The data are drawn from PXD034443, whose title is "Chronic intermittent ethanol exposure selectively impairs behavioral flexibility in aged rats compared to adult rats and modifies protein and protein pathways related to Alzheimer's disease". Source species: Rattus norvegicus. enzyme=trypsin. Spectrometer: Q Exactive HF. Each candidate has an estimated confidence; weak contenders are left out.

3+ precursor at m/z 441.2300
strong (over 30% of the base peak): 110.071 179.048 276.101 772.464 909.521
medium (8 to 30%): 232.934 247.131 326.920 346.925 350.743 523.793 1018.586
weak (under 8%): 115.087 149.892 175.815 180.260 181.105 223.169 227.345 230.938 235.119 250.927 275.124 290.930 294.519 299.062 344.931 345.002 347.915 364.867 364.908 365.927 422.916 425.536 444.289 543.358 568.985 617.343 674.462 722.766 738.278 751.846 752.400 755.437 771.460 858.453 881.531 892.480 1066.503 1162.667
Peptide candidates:
- [TMTpro]-RVPDHHPC[Carbamidomethyl] (very strong, 98%)
Elemental formula: C50[13C]7H89N17[15N]2O15S | Precursor error: -0.0 ppm | Explained intensity: 64% | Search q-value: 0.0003 | Species: Rattus norvegicus | Residues the ladder does not order: R1-D4
Peaks accounted for: imm(H) 110.07, y1 179.05, int(HP) 235.12, int(HH-CO) 247.13, int(HH) 275.12, y2 276.10, b6++ 523.79, b2-NH3 543.36, b4-NH3 755.44, b4 772.46, a5 881.53, b5 909.52